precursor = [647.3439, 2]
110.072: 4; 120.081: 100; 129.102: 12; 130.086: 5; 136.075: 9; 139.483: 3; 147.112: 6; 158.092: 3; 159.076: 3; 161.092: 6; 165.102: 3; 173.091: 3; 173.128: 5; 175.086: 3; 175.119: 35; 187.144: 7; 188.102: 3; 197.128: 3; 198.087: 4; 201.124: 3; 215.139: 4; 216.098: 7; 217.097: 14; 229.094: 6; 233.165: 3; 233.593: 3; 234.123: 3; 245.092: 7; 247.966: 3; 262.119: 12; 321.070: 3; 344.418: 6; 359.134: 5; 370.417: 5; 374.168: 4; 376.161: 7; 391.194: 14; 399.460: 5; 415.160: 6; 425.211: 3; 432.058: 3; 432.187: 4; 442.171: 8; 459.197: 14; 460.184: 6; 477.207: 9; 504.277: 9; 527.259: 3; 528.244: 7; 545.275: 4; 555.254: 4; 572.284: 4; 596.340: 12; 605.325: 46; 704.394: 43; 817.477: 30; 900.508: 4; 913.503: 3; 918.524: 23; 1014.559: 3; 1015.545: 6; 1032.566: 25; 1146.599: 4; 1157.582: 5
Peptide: FNNTIVTITDR [99%]
PTMs: none
Formula: C56H92N16O19
Error: +0.6 ppm
Backbone bonds with an ion: 8 of 10
Protein match: Small ribosomal subunit protein uS11 (rpsK, P0A7S1)
Position in protein: 27-37
Cleavage: one end was not made by the enzyme
Peak assignments: {"120.081": "immonium F", "158.092": "y1-NH3", "173.128": "internal VT-CO", "175.119": "y1", "187.144": "internal TI-CO", "188.102": "internal NT-CO", "197.128": "internal TI-H2O", "198.087": "internal NT-H2O", "201.124": "internal VT", "215.139": "internal TI", "216.098": "internal NT", "229.094": "internal NN", "234.123": "a2", "245.092": "b2-NH3", "262.119": "b2", "359.134": "b3-NH3", "374.168": "y3-NH3", "376.161": "b3", "391.194": "y3", "459.197": "b4-H2O", "460.184": "b4-NH3", "477.207": "b4", "504.277": "y4", "572.284": "b5-H2O", "605.325": "y5", "704.394": "y6", "817.477": "y7", "900.508": "y8-H2O", "918.524": "y8", "1014.559": "y9-H2O", "1015.545": "y9-NH3", "1032.566": "y9"}

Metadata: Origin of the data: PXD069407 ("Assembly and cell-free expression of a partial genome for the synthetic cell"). Digestion: trypsin. For these measurements the instrument was Q Exactive.